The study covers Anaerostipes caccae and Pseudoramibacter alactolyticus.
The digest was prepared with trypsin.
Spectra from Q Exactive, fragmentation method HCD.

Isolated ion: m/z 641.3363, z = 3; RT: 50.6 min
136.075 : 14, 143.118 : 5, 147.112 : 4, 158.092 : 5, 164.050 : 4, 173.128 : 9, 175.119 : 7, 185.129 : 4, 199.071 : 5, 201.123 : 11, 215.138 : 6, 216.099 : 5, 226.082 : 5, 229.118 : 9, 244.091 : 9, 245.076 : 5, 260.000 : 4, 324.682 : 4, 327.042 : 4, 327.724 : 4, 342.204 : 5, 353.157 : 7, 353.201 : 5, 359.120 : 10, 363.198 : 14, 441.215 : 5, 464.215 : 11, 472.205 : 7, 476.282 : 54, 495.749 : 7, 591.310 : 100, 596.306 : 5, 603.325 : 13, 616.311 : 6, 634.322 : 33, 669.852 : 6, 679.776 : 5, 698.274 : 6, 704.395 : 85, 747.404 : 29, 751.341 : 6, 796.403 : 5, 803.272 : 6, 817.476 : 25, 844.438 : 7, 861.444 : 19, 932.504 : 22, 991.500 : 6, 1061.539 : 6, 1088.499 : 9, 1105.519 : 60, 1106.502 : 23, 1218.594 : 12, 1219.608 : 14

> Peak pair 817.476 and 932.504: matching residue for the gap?
Observed difference: 115.028. Matching residue: aspartate (D). Residue mass: 115.027.

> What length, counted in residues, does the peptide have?
Length: 17 residues.

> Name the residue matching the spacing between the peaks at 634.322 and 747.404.
They sit 113.082 apart, and that matches leucine or isoleucine (L/I) (residue mass 113.084).

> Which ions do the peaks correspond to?
- immonium Y, 136.08
- y1-NH3, 158.09
- y1, 175.12
- int DI-CO, 201.12
- int LT, 215.14
- int NE-CO, 216.10
- int NE-H2O, 226.08
- int DI, 229.12
- int NE, 244.09
- int ED, 245.08
- int DII, 342.20
- int NED, 359.12
- y3, 363.20
- b4, 464.22
- int LNED, 472.21
- y4, 476.28
- b9++, 495.75
- y5, 591.31
- b6-H2O, 616.31
- b6, 634.32
- y6, 704.40
- b7, 747.40
- y7, 817.48
- b8, 861.44
- y8, 932.50
- y9, 1061.54
- b10-NH3, 1088.50
- b10, 1105.52
- b11, 1218.59
- b11 M+1, 1219.61

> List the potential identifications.
KGYN(deam)GLLNEDIIDLTSR
Posterior probability: 95%

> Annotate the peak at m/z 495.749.
The ion b9++ gives the peak at m/z 495.749; it corresponds to the first 9 residues (KGYNGLLNE), charge 2+.